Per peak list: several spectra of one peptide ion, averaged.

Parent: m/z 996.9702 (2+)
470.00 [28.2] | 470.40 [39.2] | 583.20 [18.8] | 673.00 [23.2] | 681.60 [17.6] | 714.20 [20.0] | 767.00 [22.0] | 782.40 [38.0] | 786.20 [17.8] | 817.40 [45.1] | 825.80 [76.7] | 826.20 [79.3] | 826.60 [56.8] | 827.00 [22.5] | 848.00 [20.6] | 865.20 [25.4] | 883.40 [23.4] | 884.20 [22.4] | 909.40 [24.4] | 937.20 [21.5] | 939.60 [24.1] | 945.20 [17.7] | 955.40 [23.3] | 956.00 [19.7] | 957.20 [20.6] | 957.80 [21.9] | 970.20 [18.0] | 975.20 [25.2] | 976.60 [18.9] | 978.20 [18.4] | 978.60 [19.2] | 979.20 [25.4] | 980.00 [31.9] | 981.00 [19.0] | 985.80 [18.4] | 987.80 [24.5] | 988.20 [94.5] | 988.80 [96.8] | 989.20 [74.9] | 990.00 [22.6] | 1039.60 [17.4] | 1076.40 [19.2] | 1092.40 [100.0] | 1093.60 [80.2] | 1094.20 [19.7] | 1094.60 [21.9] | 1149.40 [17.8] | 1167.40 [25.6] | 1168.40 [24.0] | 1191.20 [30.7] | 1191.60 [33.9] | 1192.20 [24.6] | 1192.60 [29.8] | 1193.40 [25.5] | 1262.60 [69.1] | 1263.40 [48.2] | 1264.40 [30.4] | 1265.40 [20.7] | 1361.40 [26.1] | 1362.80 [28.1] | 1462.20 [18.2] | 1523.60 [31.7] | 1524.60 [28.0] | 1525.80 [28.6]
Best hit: NLDSTTVAVHENEIYC[+57.0215]K (99%)
Modified residues: carbamidomethylation on C16 | Calculated monoisotopic mass: 1991.9259 Da | Intensity explained: 47%
Explained peaks: 470.00: y3 | 583.20: y4 | 826.20: y6 | 955.40: y7 | 1092.40: y8 | 1191.60: y9 | 1262.60: y10 | 1361.40: y11 | 782.40: y13^2 | 825.80: y14^2 | 1167.40: b11 | 1523.60: b14 | 937.20: y7-H2O | 714.20: b7-NH3 | 1149.40: b11-H2O | 883.40: b9-H2O or y15^2 | 988.20: precursor-H2O^2 | 988.80: precursor-NH3^2 | 1093.60: y8 isotope | 1263.40: y10 isotope | 1524.60: b14 isotope

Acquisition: Sample organism: Danio rerio. Fragmentation was done with CID. Fragments were measured at unit resolution, so match them within 0.5 m/z.